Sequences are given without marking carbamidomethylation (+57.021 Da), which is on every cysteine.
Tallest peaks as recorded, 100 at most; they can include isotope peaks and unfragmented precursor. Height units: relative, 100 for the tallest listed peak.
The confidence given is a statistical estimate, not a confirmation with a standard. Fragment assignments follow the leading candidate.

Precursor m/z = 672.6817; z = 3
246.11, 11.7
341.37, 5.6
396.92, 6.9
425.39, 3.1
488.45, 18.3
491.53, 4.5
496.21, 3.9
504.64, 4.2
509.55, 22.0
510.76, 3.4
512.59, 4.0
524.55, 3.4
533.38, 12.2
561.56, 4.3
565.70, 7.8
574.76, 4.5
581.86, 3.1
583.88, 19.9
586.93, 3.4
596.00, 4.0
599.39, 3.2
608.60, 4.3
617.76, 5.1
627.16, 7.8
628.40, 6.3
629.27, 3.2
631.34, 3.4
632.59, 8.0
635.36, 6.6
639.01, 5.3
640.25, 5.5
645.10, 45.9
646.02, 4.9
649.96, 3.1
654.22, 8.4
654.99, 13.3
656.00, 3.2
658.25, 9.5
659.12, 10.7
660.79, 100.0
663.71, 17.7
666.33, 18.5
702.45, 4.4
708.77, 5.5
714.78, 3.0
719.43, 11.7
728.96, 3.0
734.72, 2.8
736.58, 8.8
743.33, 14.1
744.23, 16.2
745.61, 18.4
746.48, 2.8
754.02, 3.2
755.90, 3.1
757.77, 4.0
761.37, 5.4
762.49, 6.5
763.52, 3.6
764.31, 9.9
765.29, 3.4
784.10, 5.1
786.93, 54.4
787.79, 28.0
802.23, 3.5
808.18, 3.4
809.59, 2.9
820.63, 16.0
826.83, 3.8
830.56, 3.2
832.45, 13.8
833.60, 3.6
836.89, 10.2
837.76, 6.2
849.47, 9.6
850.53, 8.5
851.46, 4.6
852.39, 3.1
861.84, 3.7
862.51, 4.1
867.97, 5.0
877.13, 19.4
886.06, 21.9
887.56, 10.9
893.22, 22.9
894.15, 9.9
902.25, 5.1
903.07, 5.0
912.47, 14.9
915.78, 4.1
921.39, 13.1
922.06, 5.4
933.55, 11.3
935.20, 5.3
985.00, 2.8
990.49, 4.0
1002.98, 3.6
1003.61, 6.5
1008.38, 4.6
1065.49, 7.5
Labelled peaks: 246.11 y2, 488.45 y4, 635.36 y5, 764.31 y6, 893.22 y7, 1065.49 y9, 533.38 y9 2+, 583.88 y10 2+, 745.61 y13 2+, 887.56 y16 2+, 886.06 b16 2+, 921.39 b17 2+, 719.43 b7-H2O, 832.45 b8-H2O, 933.55 b9-H2O, 877.13 b16-H2O 2+, 912.47 b17-H2O 2+, 765.29 y6 isotope, 833.60 b8-H2O isotope, 894.15 y7 isotope
Top hit: EIGKVPLLTGDEEM[Oxidation]ELAR
Probability: 0.99
Competing matches: none found
Modifications: oxidation on M14
Elemental formula: C86H146N22O31S
Calculated monoisotopic mass: 2015.0245 Da
Precursor error: -0.6 ppm
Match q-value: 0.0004
Measured neutral mass: 2015.023 Da
Order not shown by the fragments: E1-I2, G3-V5, P6-L8, G10-D11, E15-L16

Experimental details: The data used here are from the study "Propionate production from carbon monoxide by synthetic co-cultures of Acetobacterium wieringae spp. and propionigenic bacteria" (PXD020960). Organisms in this study: Acetobacterium wieringae and Anaerotignum neopropionicum DSM 3847. Experimental condition: strain: Acetobacterium wieringae strain JM + Anaerotignum neopropionicum DSM 3847; material: cell pellet; treatment: carbon monoxide with 20 mM acetate; medium: basal medium with 1 mM formate, 0.1 g/L yeast extract, 20 mM acetate, CO/N2/CO2 (50:30:20) headspace; time: day 4; extract: SDS lysate, in-gel trypsin digest; fraction: gel slice 2. Digestion was done with trypsin. Instrument = LTQ Orbitrap; fragmentation = CID. Fragment masses are of low resolution, good to about 0.5 m/z.